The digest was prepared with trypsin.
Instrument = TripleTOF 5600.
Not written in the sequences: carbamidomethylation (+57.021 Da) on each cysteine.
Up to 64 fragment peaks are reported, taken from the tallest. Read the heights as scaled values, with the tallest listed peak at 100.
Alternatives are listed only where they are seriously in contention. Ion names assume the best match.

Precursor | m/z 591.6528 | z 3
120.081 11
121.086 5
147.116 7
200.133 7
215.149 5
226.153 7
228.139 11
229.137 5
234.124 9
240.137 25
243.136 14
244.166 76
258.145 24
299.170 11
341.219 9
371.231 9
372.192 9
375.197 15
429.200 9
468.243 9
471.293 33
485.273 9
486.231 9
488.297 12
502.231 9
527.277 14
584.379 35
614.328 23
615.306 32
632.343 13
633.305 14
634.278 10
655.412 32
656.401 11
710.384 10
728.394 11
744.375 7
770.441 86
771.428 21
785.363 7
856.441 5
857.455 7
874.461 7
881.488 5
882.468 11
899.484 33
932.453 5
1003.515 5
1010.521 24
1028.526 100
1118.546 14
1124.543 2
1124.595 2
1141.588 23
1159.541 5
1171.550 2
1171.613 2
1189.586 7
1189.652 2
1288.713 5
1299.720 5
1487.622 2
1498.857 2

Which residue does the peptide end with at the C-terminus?
K, that is, lysine.

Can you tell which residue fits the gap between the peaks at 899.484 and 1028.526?
Difference 129.042, in line with glutamate (E) (residue mass 129.043).

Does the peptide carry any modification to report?
None.

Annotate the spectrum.
1028.526 [y9] | 770.441 [y7] | 244.166 [y2] | 584.379 [y5] | 471.293 [y4] | 899.484 [y8] | 655.412 [y6] | 615.306 [b6-NH3] | 240.137 [b3-H2O] | 258.145 [b3] | 1010.521 [y9-H2O] | 614.328 [b6-H2O] | 243.136 [internal LE] | 1118.546 [b10] | 632.343 [b6] | 120.081 [immonium F] | 728.394 [b7-NH3] | 882.468 [y8-NH3] | 299.170 [internal AIN] | 468.243 [b5-NH3] | 341.219 [internal LLN] | 429.200 [internal EDAI] | 485.273 [b5] | 371.231 [b4] | 857.455 [b8-NH3] | 147.116 [y1] | 226.153 [y2-H2O] | 874.461 [b8] | 1189.586 [b11] | 881.488 [y8-H2O] | 1003.515 [b9] | 1124.595 [y10-NH3] | 1171.550 [b11-H2O]

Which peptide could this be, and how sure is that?
GSLLNFLEEDAINLPK - 0.99

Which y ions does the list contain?
y1, y2, y4, y5, y6, y7, y8 and y9.

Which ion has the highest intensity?
That peak, m/z 1028.526, is y9: the last 9 residues (EEDAINLPK), charge 1+.

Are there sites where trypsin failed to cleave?
Zero missed sites.